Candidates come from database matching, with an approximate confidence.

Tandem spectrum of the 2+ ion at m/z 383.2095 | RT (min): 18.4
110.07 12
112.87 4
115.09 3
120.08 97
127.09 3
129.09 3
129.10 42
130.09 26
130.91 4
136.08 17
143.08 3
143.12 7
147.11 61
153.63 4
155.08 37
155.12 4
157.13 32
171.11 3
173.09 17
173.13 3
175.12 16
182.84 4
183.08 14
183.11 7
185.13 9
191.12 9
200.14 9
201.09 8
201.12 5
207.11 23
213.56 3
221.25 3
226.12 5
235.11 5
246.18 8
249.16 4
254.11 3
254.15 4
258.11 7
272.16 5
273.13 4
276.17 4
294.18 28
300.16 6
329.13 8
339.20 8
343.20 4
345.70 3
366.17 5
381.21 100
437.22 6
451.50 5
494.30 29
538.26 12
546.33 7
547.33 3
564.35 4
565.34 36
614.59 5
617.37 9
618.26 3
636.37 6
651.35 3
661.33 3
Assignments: y3+ 381.21; F immonium 120.08; y1+ 147.11; y1-H2O+ 129.10; y5+ 565.34; internal-AI-CO 157.13; y4+ 494.30; y2+ 294.18; y1-NH3+ 130.09; internal-SF-CO 207.11; a2+ 173.09; b2-H2O+ 183.08; internal-AI 185.13; b2+ 201.09; internal-IS-H2O 183.11; y6+ 636.37; internal-IS 201.12; internal-SF 235.11; internal-AIS 272.16; y2-H2O+ 276.17; internal-AIS-H2O 254.15; internal-AAIS 343.20; internal-AA-CO 115.09; internal-AA 143.08; y5-H2O+ 547.33; b3-H2O+ 254.11; internal-IS-CO 173.13
Peptide matches: {"EAAISFK": 0.99}
PTMs: none; Formula: C35H56N8O11; Calculated mass: 764.4069 Da; Error: -3.1 ppm; Matched intensity: 69%; Cleavages seen: 6 of 6; Precursor neutral mass: 764.404 Da; Specificity: one end was not made by the enzyme; Residues the ladder does not order: none

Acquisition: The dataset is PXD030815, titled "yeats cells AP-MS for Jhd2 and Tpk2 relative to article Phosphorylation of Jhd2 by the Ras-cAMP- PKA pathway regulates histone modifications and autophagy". Biological source: Saccharomyces cerevisiae. The sample: material: affinity-purified protein complexes from cell lysate; medium: YPD rich medium; time: grown to OD600 1.0; extract: anti-FLAG or IgG bead affinity purification, on-bead trypsin digest. The protein sample was treated with trypsin for digestion. Instrument = Q Exactive HF; fragmentation = HCD.